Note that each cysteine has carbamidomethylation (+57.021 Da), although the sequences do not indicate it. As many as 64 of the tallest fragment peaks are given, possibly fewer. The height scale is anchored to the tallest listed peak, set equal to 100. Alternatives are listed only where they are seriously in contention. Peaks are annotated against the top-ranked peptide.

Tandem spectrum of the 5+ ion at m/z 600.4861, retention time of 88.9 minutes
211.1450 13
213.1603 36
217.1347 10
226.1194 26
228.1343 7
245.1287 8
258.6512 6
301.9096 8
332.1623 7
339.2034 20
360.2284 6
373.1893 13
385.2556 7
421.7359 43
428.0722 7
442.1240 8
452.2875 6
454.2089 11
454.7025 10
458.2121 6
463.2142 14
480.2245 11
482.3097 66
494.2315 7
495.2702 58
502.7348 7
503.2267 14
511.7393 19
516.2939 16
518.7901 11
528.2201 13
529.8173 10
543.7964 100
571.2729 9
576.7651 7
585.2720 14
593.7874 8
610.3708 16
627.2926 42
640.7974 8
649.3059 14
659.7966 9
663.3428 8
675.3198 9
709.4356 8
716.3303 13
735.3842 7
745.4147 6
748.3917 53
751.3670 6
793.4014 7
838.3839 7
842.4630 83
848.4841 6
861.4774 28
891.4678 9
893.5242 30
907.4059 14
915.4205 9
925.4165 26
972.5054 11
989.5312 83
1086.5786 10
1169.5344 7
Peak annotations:
- 385.2556: y3 +PLR
- 482.3097: y4 +P
- 610.3708: y5 +Q
- 709.4356: y6 +V
- 893.5242: y8 +PS
- 528.2201: b5
- 627.2926: b6 +V
- 838.3839: b8 +PN
- 925.4165: b9 +S
- 463.2142: b9^2
- 511.7393: b10^2 +P
- 1169.5344: b11 +F
- 585.2720: b11^2
- 649.3059: b12^2 +Q
- 907.4059: b9-18
- 454.2089: b9-18^2
- 454.7025: b9-17^2
- 502.7348: b10-18^2
- 503.2267: b10-17^2
- 576.7651: b11-17^2
- 640.7974: b12-17^2
- 332.1623: int(SPF)
- 373.1893: int(PFQ)
Putative IDs:
#1 FGGEHVPNSPFQVTALAGDQPSVQPPLR plus an iron(III) ion in place of three protons (+52.911 Da), site not determined, low, 40%
Measured neutral mass: 2997.394 Da

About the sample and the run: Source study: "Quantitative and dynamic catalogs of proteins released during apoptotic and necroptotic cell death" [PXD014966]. The sample was taken from Homo sapiens. Sample details: time: 3 h; method: label-free. Digest: trypsin. Ions fragmented via HCD.